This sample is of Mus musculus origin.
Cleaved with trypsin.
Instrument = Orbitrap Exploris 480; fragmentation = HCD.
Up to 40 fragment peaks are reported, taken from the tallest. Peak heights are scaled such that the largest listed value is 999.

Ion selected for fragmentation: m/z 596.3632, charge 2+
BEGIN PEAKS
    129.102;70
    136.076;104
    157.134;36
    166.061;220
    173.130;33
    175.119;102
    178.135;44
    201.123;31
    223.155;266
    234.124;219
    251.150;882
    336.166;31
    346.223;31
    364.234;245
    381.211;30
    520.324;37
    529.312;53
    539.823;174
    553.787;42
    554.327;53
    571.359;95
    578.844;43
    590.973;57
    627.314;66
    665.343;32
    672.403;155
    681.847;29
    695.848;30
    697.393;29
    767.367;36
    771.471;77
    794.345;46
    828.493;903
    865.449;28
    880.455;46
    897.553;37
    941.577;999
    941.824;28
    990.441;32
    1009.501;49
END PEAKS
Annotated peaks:
ion	m/z
y1 +R	175.12
y5	571.36
y6 +T	672.40
y7 +V	771.47
y8 +G	828.49
y9 +L	941.58
y10^2 +H	539.82
b2 +LH	251.15
b3 +L	364.23
b5 +GV	520.32
y5-17	554.33
b3-18	346.22
a2	223.16
internal VT-28	173.13
internal VT	201.12
Peptide matches:
1) LHLGVTPSVLR	0.99
Modifications: none; Molecular formula: C54H94N16O14; Share of listed intensity explained: 74%; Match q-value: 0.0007; From protein: Tripeptidyl-peptidase 1 (Tpp1, O89023); Residues the ladder does not order: P7-L10